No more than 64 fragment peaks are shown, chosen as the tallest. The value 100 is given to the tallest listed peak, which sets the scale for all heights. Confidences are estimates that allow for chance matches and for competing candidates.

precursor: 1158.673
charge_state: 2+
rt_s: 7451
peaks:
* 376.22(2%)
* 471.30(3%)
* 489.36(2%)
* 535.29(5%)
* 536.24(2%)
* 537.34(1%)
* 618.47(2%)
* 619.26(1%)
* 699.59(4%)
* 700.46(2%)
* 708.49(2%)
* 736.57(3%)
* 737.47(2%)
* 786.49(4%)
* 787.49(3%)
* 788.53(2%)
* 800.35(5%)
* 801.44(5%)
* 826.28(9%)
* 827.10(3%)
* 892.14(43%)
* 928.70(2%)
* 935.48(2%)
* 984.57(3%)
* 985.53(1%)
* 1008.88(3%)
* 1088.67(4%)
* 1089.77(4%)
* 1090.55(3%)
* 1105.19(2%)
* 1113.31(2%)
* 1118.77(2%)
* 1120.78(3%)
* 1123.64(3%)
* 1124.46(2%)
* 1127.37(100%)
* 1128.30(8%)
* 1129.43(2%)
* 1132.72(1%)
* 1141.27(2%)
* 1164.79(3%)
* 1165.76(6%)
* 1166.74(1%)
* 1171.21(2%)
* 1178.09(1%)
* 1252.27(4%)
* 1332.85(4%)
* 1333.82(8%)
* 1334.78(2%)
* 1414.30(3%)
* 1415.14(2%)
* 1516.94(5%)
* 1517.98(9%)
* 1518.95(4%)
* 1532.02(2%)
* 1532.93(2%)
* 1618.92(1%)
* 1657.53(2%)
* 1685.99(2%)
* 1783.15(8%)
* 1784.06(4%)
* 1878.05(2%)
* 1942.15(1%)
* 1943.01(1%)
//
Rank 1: [+229.1629]-M[+15.9949]ASPPAPSPAPPAISPIIK[+229.1629]
Estimated confidence: high, 90%
Mods: a TMT 6/10/11-plex tag on the N-terminus, oxidation on M1 and a TMT 6/10/11-plex tag on K19
Formula: C101[13C]8H180N22[15N]2O28S
Monoisotopic mass: 2315.3329 Da
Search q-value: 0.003
Species: Homo sapiens
Precursor neutral mass: 2315.331 Da
Annotated peaks: 376.22 (y1+), 471.30 (y2-H2O+), 489.36 (y2+), 535.29 (b3+), 536.24 (b3+ iso1), 699.59 (y4+), 700.46 (y4+ iso1), 786.49 (y5+), 800.35 (b6+), 984.57 (b8+), 985.53 (b8+ iso1), 1164.79 (y9+), 1332.85 (y11+), 1516.94 (y13+)

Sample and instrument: The sample originates from Homo sapiens. Proteins were subjected to digestion with trypsin. Measured on Orbitrap Fusion (CID). Fragments were measured at unit resolution, so match them within 0.5 m/z.